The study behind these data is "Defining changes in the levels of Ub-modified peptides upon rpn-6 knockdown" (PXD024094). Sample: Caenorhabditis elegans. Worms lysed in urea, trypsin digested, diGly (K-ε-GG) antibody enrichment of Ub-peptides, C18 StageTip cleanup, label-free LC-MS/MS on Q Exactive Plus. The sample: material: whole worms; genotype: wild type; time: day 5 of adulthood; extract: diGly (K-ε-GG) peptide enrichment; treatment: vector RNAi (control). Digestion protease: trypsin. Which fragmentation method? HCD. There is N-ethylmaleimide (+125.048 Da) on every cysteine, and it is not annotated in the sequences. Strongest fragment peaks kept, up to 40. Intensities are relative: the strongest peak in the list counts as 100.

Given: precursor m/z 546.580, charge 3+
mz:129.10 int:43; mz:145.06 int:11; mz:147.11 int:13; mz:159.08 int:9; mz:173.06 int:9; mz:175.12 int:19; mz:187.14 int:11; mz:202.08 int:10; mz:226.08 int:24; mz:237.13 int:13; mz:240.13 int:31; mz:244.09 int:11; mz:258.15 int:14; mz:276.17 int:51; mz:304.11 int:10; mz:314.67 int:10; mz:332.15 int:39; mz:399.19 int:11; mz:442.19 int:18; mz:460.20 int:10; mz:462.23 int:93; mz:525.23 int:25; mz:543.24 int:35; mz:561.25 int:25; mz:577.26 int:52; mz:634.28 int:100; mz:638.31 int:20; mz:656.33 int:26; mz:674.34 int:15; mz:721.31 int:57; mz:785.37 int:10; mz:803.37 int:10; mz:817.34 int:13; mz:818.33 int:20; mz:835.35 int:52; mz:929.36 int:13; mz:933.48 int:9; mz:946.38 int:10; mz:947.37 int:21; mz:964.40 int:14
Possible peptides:
  EKSDTIENSGDGETR [99%]
Calculated mass: 1636.7176 Da
Explained intensity: 77%
Backbone bonds with an ion: 11 of 14
Protein match: CSD domain-containing protein (cey-4, G5EDV3)
Position in protein: 214-228
Organism: Caenorhabditis elegans
Residues the ladder does not order: E1-K2, S3-D4, G12-E13
Annotation:
mz:129.10 int:43 unassigned; mz:145.06 int:11 internal SG; mz:147.11 int:13 unassigned; mz:159.08 int:9 unassigned; mz:173.06 int:9 internal GD; mz:175.12 int:19 y1; mz:187.14 int:11 unassigned; mz:202.08 int:10 internal NS; mz:226.08 int:24 internal EN-H2O; mz:237.13 int:13 unassigned; mz:240.13 int:31 b2-H2O; mz:244.09 int:11 internal EN; mz:258.15 int:14 b2; mz:276.17 int:51 y2; mz:304.11 int:10 internal SDT; mz:314.67 int:10 unassigned; mz:332.15 int:39 unassigned; mz:399.19 int:11 unassigned; mz:442.19 int:18 b4-H2O; mz:460.20 int:10 b4; mz:462.23 int:93 y4; mz:525.23 int:25 unassigned; mz:543.24 int:35 b5-H2O; mz:561.25 int:25 b5; mz:577.26 int:52 y5; mz:634.28 int:100 y6; mz:638.31 int:20 unassigned; mz:656.33 int:26 b6-H2O; mz:674.34 int:15 b6; mz:721.31 int:57 y7; mz:785.37 int:10 b7-H2O; mz:803.37 int:10 unassigned; mz:817.34 int:13 y8-H2O; mz:818.33 int:20 y8-NH3; mz:835.35 int:52 y8; mz:929.36 int:13 unassigned; mz:933.48 int:9 unassigned; mz:946.38 int:10 y9-H2O; mz:947.37 int:21 y9-NH3; mz:964.40 int:14 y9